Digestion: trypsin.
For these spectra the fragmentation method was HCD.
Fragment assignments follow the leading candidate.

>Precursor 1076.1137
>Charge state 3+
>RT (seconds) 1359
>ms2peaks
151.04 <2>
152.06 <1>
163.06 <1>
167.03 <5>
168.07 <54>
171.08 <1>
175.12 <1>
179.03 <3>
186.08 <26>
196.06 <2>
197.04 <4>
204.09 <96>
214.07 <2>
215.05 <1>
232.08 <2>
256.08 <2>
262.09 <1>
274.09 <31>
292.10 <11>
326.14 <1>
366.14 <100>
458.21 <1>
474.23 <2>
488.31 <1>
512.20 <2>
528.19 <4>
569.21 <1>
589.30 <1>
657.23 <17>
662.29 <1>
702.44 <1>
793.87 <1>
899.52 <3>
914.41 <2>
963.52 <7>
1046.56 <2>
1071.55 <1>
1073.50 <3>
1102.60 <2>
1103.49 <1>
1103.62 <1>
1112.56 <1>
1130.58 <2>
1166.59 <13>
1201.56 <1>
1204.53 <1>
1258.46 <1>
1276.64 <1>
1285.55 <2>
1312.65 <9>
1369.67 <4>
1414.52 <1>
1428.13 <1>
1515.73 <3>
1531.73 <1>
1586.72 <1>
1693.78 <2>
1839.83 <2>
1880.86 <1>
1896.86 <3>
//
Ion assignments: HexNAc-2H2O oxonium = 168.07, HexNAc-H2O oxonium = 186.08, HexNAc oxonium = 204.09, b2 = 262.09, NeuAc-H2O oxonium = 274.09, NeuAc oxonium = 292.10, HexHexNAc oxonium = 366.14, b4-H2O = 458.21, y4 = 488.31, HexHexNAcFuc oxonium = 512.20, Hex2HexNAc oxonium = 528.19, b5 = 589.30, HexHexNAcNeuAc oxonium = 657.23, y6 = 702.44, Y0 = 963.52, Y1 = 1166.59, Y1+Fuc = 1312.65, Y2 = 1369.67, Y2+Fuc = 1515.73, Y3 = 1531.73, Y4 = 1693.78
Top candidate: N(HexNAc5Hex5Fuc1NeuAc1)M(ox)TLLVEK (high, 90%)
Mods: an N-glycan of composition HexNAc5Hex5Fuc1NeuAc1 on N1 and oxidation on M2 | Share of listed intensity explained: 85% | Observed mass: 3225.319 Da | Stretches of unproven order: N1-M2, T3-L4, V6-K8